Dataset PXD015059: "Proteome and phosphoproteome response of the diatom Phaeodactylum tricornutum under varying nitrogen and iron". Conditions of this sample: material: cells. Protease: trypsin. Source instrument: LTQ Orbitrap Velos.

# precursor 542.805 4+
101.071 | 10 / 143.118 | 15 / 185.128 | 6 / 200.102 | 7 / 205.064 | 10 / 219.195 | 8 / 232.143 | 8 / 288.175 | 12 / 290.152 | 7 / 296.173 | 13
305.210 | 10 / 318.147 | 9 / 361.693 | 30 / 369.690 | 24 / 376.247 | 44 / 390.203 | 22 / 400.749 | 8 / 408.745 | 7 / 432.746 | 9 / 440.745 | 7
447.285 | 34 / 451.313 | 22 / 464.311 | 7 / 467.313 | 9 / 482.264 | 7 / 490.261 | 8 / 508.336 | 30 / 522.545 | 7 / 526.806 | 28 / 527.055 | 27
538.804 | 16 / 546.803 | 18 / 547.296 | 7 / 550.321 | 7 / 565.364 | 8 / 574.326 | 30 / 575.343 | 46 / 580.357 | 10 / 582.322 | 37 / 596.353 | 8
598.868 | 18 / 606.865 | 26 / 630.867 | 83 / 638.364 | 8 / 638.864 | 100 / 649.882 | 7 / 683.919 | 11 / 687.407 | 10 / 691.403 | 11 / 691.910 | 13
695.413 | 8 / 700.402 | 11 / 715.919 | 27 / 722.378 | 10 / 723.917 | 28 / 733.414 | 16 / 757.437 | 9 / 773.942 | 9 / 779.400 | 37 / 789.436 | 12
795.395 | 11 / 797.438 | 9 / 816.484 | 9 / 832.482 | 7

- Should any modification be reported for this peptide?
  Reportable modification: yes; an iTRAQ 8-plex tag on the N-terminus, oxidation on M4, dioxidation on M10 and an iTRAQ 8-plex tag on K14.

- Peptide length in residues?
  Number of residues: 14.

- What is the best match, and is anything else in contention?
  {"(itraq8)-AAQM(ox)GILALM(diox)VHEK(itraq8)": "90%"}

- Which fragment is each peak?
  Imm-Q at 101.071, intact tag at 305.210, int M(ox)GI at 318.147, b1 at 376.247, y4^2 at 408.745, b2 at 447.285, y1 at 451.313, y5^2 at 490.261, precursor-CH4SO^4 at 526.806, precursor-CH4SO^4 13C at 527.055, y6^2 at 546.803, b3 at 575.343, y2 at 580.357, y7^2 at 582.322, y8^2 at 638.864, b4 at 722.378, y10^2 at 723.917, b5 at 779.400, y11^2 at 797.438, y4 at 816.484

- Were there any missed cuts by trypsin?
  The peptide contains none.

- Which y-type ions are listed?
  y1, y2, y4, y5, y6, y7, y8, y10 and y11.